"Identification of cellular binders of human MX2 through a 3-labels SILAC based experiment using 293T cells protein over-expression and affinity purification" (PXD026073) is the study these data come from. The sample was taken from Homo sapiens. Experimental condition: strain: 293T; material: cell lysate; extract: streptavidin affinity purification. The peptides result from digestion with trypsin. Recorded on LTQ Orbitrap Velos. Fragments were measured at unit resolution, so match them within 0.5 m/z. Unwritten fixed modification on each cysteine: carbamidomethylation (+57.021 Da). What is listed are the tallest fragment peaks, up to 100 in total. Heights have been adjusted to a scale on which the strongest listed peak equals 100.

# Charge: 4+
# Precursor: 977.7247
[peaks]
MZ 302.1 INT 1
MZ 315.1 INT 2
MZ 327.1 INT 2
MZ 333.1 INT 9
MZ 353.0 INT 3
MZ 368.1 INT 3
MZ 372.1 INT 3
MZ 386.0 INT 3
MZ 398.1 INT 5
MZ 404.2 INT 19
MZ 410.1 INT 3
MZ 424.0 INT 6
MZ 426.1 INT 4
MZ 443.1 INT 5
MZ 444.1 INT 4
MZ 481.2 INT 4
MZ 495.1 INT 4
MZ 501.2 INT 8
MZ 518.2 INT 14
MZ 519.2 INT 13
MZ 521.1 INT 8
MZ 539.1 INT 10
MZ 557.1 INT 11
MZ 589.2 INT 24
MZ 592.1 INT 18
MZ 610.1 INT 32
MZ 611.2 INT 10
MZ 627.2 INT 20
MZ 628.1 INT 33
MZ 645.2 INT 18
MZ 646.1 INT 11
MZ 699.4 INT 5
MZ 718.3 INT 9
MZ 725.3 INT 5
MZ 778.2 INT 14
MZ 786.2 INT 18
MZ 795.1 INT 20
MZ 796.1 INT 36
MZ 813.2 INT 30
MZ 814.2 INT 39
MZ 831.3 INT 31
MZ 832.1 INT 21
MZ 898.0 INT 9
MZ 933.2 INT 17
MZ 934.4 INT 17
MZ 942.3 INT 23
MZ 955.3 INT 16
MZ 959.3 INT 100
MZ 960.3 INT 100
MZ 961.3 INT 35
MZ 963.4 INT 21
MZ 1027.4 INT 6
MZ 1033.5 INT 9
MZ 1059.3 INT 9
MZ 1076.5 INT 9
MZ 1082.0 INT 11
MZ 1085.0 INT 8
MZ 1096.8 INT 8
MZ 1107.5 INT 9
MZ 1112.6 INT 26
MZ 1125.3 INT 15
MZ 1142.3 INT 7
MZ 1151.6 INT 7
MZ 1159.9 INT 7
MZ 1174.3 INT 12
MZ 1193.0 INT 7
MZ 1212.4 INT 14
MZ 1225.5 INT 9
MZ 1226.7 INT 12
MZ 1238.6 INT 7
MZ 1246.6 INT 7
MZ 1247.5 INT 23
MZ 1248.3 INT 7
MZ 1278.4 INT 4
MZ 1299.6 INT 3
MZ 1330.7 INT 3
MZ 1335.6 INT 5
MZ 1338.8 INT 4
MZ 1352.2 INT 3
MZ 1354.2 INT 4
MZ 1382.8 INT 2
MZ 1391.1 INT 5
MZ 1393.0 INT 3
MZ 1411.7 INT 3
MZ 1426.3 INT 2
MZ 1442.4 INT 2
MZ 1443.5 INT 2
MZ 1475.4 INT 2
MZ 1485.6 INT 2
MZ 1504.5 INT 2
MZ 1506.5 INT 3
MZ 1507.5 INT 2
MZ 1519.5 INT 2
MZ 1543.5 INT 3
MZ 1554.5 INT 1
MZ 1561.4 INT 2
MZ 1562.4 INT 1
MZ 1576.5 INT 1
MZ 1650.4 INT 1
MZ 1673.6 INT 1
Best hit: no reliable match
Neutral mass: 3906.870 Da